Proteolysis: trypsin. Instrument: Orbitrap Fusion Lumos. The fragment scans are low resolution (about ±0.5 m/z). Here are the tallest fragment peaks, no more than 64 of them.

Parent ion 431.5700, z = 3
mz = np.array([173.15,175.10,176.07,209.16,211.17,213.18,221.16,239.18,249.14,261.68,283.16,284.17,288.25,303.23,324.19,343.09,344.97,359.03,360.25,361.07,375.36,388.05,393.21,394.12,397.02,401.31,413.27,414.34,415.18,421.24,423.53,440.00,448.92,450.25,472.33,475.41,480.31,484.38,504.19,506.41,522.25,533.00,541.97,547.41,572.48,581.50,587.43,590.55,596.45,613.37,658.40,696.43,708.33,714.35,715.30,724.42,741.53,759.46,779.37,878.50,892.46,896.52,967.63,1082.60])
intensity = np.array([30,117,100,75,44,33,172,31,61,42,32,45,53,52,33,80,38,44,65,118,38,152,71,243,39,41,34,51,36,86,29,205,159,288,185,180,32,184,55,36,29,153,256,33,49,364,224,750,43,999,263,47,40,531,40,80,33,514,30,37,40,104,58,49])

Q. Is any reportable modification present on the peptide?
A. Nope.

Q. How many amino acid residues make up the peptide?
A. 12 residues long.

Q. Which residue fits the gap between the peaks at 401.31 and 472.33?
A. gap=71.02; residue=alanine (A); residue mass=71.04

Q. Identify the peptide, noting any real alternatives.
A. IPDAHTADALIR - 0.99

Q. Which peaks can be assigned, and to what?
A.
mz,ion
175.10,y1
211.17,b2
288.25,y2
394.12,y11+++
401.31,y3
440.00,y8-H2O++
448.92,y8++
472.33,y4
475.41,y9-H2O++
484.38,y9++
533.00,y10-H2O++
541.97,y10++
581.50,y11-H2O++
587.43,y5
590.55,y11++
658.40,y6
759.46,y7
878.50,y8-H2O
892.46,b9
896.52,y8
967.63,y9
1082.60,y10

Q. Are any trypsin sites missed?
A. Zero.

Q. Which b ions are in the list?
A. b2 and b9.

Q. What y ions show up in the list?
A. y1, y2, y3, y4, y5, y6, y7, y8, y9, y10 and y11.